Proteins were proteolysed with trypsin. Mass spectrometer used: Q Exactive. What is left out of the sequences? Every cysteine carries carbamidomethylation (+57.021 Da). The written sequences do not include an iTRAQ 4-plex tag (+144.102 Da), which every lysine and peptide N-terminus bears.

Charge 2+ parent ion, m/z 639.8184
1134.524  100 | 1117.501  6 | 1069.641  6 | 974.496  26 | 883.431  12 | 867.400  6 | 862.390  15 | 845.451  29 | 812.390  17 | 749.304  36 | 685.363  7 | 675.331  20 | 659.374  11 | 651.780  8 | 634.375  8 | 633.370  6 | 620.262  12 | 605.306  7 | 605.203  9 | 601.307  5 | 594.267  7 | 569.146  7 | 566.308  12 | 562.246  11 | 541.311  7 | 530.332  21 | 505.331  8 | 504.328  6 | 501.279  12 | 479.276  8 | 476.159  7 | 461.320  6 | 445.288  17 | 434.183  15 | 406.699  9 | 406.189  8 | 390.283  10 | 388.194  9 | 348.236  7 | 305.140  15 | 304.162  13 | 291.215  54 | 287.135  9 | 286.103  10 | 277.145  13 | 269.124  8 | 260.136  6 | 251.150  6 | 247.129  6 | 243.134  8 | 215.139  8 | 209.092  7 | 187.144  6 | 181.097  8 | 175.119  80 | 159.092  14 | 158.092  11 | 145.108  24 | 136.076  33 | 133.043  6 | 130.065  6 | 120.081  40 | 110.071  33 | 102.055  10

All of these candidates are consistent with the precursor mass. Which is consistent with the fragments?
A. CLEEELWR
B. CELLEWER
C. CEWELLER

C, namely CEWELLER. Per candidate, the matched b and y ions number 3 for A, 6 for B and 11 for C.

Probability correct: 0.99
Ions assigned: 175.119 = y1 | 304.162 = y2 | 530.332 = y4 | 659.374 = y5 | 845.451 = y6 | 974.496 = y7 | 305.140 = b1 | 434.183 = b2 | 620.262 = b3 | 749.304 = b4 | 862.390 = b5 | 158.092 = y1-17 | 287.135 = y2-17 | 277.145 = a1 | 406.189 = a2 | 102.055 = immonium E | 133.043 = immonium C(cam) | 159.092 = immonium W | 145.108 = cleaved tag